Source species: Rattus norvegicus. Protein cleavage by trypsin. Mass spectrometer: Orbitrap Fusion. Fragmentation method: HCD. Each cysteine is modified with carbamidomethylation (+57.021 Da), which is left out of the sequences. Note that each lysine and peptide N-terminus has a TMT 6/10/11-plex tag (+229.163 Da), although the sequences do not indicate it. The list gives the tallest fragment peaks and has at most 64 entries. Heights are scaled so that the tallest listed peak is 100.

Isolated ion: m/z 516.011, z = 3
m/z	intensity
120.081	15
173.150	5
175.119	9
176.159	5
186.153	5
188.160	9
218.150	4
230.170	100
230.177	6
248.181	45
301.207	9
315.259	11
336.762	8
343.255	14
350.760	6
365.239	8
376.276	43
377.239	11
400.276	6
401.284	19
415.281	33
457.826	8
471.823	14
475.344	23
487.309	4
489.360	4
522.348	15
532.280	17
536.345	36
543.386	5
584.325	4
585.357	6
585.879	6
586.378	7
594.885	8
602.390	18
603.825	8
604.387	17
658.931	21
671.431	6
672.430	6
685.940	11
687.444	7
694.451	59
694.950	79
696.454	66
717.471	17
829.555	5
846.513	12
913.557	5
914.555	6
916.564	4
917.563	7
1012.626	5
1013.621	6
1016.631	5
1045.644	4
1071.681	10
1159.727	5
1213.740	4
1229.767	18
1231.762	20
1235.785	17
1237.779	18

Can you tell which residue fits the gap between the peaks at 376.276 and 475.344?
gap=99.068; residue=valine (V); residue mass=99.068

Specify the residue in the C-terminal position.
K, lysine.

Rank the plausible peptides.
1. LKELEVK | 0.85
2. LKEIEVK | 0.10
The sequence fits with Ile and with Leu.

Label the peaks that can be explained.
230.170: whole tag | 376.276: y1 | 536.345: b5^2+ | 415.281: b3^2+ | 475.344: y2 | 602.390: y6^2+ | 604.387: y3 | 717.471: y4 | 343.255: b1 | 471.823: b4^2+ | 846.513: y5 | 315.259: a1 | 1071.681: b5 | 586.378: y3-H2O | 350.760: b2^2+ | 585.879: b6^2+ | 829.555: b3

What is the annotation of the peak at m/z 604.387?
The identity of the m/z 604.387 peak is y3: the last 3 residues (EVK), charge 1+.